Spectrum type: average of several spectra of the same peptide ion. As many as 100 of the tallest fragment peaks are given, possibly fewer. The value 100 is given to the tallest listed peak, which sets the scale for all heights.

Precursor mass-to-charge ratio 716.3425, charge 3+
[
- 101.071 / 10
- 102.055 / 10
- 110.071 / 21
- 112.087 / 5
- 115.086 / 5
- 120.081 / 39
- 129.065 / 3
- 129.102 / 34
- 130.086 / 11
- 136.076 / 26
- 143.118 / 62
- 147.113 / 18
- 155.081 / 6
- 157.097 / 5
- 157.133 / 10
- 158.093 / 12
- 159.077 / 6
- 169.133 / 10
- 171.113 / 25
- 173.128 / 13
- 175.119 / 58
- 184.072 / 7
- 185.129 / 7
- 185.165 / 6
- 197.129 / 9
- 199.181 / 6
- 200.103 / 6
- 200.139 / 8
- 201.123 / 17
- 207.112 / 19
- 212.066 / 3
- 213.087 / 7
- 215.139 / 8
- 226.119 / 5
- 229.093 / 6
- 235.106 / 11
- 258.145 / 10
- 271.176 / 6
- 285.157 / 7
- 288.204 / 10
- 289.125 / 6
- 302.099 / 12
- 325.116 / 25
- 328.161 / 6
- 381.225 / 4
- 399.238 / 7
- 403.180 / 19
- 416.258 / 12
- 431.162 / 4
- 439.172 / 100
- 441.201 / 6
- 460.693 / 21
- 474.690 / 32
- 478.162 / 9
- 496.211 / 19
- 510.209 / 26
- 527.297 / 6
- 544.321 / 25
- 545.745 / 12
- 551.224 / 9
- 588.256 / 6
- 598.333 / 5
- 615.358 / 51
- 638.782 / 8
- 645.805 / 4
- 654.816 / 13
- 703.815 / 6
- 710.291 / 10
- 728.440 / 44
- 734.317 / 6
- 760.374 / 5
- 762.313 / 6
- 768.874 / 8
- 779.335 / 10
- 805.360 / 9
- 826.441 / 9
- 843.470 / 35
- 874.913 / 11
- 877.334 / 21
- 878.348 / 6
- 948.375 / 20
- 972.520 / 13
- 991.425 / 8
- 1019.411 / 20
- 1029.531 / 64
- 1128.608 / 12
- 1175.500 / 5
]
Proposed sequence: GLNNPDLDAAVGEDLAQQLR, carrying a potassium ion in place of a proton (+37.956 Da) at an undetermined site
Confidence: firm
From protein: Peptide chain release factor RF3 (prfC, P0A7I4)
Protein positions: 209-228
Taxon: Escherichia coli
Fragment matches: 1029.531 y9+; 143.118 a2+; 175.119 y1+; 615.358 y5+; 728.440 y6+; 843.470 y7+; 129.102 VG-CO internal; 171.113 b2+; 544.321 y4+; 877.334 b8+; 948.375 b9+; 1019.411 b10+; 972.520 y8+; 416.258 y3+; 1128.608 y10+; 158.093 y1-NH3+; 302.099 GED internal; 874.913 y16++; 288.204 y2+; 101.071 immonium Q; 102.055 immonium E; 157.133 LA-CO internal; 826.441 y7-NH3+; 991.425 a10+; 285.157 b3+; 399.238 y3-NH3+; 185.129 LA internal; 878.348 b8+ iso1; 527.297 y4-NH3+; 229.093 NN internal; 328.161 AQQ internal; 762.313 b7+; 734.317 a7+; 271.176 y2-NH3+; 200.103 AQ internal; 598.333 y5-NH3+; 157.097 VG internal; 112.087 immonium R-NH3; 1175.500 b12+

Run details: The sample was sourced from Escherichia coli. The spectra were recorded with HCD fragmentation.